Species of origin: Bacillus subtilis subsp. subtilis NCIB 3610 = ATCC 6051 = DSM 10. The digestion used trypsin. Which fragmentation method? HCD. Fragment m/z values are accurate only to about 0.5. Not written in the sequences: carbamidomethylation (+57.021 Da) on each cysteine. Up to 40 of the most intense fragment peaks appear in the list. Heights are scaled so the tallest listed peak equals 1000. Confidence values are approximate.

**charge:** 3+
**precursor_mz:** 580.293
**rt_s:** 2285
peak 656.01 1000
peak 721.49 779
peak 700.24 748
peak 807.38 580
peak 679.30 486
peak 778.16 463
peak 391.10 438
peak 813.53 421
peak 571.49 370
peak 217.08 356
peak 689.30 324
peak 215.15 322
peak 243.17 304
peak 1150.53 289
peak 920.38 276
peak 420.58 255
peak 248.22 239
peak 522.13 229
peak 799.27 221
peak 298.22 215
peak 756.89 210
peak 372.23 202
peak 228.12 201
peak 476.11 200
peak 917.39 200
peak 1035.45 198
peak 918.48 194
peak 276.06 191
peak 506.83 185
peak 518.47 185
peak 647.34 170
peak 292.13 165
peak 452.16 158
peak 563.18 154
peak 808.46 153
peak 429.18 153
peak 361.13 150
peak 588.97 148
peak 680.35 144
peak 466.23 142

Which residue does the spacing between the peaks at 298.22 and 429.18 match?
gap=130.96; residue=methionine (M); residue mass=131.04

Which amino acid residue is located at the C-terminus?
It is lysine (K).

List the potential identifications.
IALMCDDIQVNYRK
Chance of being right: 0.99

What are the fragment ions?
b4 2+	215.15
b3	298.22
b4	429.18
y3	466.23
y8 2+	518.47
b9-H2O 2+ or b9-NH3 2+	522.13
y4-NH3	563.18
b10-H2O 2+	571.49
y10 2+	656.01
y5	679.30
y5 M+1	680.35
y11 2+	721.49
y12 2+	778.16
y6	807.38
y6 M+1	808.46
y13 2+	813.53
y7	920.38
y8	1035.45
y9	1150.53

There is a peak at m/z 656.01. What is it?
The ion y10 2+ gives the peak at m/z 656.01; it corresponds to the last 10 residues (CDDIQVNYRK), charge 2+.

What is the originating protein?
Dimodular nonribosomal peptide synthase (dhbF, P45745), residues 475 to 488.

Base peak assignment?
m/z: 656.01 | Ion: y10 2+ | Description: the last 10 residues (CDDIQVNYRK), charge 2+